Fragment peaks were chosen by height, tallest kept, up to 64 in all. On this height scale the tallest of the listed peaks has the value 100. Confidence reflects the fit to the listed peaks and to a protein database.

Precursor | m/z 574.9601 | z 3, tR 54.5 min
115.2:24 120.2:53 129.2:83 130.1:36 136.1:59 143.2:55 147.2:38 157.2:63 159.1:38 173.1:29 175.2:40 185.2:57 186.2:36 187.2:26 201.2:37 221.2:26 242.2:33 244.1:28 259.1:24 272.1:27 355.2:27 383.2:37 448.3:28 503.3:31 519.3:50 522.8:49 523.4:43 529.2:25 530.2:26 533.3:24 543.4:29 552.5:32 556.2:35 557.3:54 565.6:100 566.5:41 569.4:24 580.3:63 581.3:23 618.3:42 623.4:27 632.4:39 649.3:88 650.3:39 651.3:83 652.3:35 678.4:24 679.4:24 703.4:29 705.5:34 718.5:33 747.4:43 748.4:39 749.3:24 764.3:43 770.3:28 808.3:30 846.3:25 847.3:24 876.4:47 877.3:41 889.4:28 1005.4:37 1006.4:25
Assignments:
- 157.2: a2
- 175.2: y1
- 185.2: b2
- 503.3: y9++
- 523.4: y4
- 580.3: y5
- 581.3: y5 M+1
- 649.3: b13++
- 651.3: y6
- 652.3: y6 M+1
- 705.5: y13++
- 718.5: b7
- 764.3: y7
- 770.3: y14++
- 846.3: b8
- 1005.4: y9
- 1006.4: y9 M+1
Call: ALEM(ox)AADQLLAGPGH(cam)R - 0.70

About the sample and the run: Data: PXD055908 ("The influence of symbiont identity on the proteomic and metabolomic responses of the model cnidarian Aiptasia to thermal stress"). Organism of origin: Exaiptasia diaphana. Experimental condition: material: host tissue fraction (symbionts removed). The proteins were cleaved with trypsin. Measured on Orbitrap Fusion Lumos (HCD). Fragment m/z values are accurate only to about 0.5.